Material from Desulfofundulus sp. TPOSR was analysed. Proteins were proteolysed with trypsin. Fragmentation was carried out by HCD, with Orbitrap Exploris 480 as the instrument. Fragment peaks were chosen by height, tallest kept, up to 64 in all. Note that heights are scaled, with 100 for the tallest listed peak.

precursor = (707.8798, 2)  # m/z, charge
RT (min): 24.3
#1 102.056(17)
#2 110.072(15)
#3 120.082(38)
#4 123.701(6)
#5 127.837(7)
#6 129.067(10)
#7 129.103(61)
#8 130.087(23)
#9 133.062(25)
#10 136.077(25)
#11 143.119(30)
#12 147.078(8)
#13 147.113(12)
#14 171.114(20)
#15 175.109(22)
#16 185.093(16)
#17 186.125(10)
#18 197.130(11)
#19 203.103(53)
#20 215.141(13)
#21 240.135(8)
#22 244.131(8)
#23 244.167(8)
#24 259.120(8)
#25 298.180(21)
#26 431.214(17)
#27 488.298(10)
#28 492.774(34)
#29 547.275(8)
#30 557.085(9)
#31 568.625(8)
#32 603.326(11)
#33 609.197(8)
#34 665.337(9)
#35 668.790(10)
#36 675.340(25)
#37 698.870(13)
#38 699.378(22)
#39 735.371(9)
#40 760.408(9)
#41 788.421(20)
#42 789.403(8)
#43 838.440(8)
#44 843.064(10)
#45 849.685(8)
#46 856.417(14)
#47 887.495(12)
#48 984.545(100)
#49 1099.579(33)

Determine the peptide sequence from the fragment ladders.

The precursor is at m/z 707.8798, its charge is 2+, and its neutral mass is 1413.745 Da.

Reading from the C-terminal end, the y series starts at water plus a proton (19.018):
y1 147.113: +128.095 = K
y? 547.275: +400.162 = residues not identified by this step
y? 675.340: +128.065 = Q
y? 788.421: +113.081 = L/I
y? 887.495: +99.074 = V
y? 984.545: +97.050 = P
y? 1099.579: +115.034 = D
Final y -> MH+: 315.17 = residues not identified by this step

In the b series, reading runs from the N-terminus and begins at a proton (1.007):
b2 203.103: +202.096 = a gap that fits A + M, or C + V, or T + T (order open)
b4 431.214: +228.111 = a gap that fits D + L/I, or E + V, or M + P (order open)

The complement of y 1099.579 lies 113.08 from b 203.103: L/I

Combined: [202.096 Da]LDPVLQ[400.162 Da]K. These steps give only the mass of each gap. Mass does not tell L from I, so L stands for either.

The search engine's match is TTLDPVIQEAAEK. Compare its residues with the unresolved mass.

- TT: calculated 202.095, observed 202.096
- EAAE: calculated 400.159, observed 400.162
Calculated mass 1413.735 Da; observed 1413.745 Da.

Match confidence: confident
Ions assigned:
147.11 y(1)
547.28 y(5)
675.34 y(6)
788.42 y(7)
887.50 y(8)
984.55 y(9)
492.77 y(9) 2+
1099.58 y(10)
203.10 b(2)
431.21 b(4)
129.10 y(1)-H2O
130.09 y(1)-NH3
185.09 b(2)-H2O
298.18 b(3)-H2O
175.11 a(2)
698.87 p-H2O 2+
699.38 p-NH3 2+
197.13 internal PV
215.14 internal TL
102.06 immonium E